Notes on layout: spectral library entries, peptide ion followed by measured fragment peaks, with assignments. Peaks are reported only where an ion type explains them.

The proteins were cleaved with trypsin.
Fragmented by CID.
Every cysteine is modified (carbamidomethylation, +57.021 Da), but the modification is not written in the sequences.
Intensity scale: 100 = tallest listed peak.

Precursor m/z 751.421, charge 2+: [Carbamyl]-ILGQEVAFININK
84.081, 13 [imm K-NH3]; 86.097, 88 [imm L/I]; 120.079, 20 [imm F]; 129.102, 47 [a1]; 157.096, 100 [b1]
244.128, 12 [y2-NH3]; 258.111, 18 [int QE]; 261.156, 22 [y2]; 270.181, 29 [b2]; 299.171, 21 [int LGQ]
327.199, 18 [b3]; 488.284, 41 [y4]; 566.288, 8 [b5-H2O]; 579.821, 15 [y10-NH3^2]; 584.301, 28 [b5]
601.365, 30 [y5]; 616.841, 9 [y11^2]; 665.350, 8 [b6-H2O]; 673.376, 22 [y12^2]; 683.382, 16 [b6]
754.413, 35 [b7]; 819.471, 26 [y7]; 918.544, 37 [y8]; 1047.603, 16 [y9]; 1232.653, 13 [y11]
1233.659, 18 [y11 isotope]
Est. probability: 90%